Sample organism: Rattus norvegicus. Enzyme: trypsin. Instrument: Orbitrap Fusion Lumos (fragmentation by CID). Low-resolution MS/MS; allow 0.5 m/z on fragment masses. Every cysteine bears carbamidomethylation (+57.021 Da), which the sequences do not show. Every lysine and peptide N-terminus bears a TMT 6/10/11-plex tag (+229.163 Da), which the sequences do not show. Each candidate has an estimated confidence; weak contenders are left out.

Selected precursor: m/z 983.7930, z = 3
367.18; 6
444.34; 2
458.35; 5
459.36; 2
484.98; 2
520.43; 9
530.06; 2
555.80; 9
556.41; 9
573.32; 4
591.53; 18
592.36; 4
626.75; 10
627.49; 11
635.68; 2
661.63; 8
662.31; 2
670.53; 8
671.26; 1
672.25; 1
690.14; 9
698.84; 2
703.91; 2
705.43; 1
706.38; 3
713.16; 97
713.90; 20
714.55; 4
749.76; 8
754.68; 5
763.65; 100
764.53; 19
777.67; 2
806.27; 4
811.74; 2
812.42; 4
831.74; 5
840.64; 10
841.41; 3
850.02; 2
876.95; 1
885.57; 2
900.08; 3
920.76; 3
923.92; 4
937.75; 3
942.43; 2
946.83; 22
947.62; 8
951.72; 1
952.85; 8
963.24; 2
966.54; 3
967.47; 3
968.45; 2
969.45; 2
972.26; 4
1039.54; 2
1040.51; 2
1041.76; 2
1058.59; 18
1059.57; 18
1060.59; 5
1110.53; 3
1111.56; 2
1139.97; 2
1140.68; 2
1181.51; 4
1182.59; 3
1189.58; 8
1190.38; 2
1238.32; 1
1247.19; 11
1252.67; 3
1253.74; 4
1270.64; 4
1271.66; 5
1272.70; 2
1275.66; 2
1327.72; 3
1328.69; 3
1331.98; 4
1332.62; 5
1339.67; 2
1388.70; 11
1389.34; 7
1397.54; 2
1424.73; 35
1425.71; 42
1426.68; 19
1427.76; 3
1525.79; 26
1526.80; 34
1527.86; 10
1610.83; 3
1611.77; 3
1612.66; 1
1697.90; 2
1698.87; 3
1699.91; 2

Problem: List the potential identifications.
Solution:
1) VDEHEEAAAASGEPGPDPCEVDGLLR (confidence 99%)

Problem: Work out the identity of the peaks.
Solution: 458.35 y(4), 1058.59 y(9), 1270.64 y(11), 1327.72 y(12), 1424.73 y(13), 713.16 y(13)^2+, 1610.83 y(15), 1697.90 y(16), 920.76 y(18)^2+, 444.34 b(2), 520.43 b(7)^2+, 1110.53 b(8), 555.80 b(8)^2+, 1181.51 b(9), 591.53 b(9)^2+, 626.75 b(10)^2+, 670.53 b(11)^2+, 698.84 b(12)^2+, 1525.79 b(13), 763.65 b(13)^2+, 946.83 b(17)^2+, 690.14 b(12)-H2O^2+, 840.64 b(15)^2+ or y(16)-H2O^2+, 459.36 y(4) isotope, 1111.56 b(8) isotope, 1182.59 b(9) isotope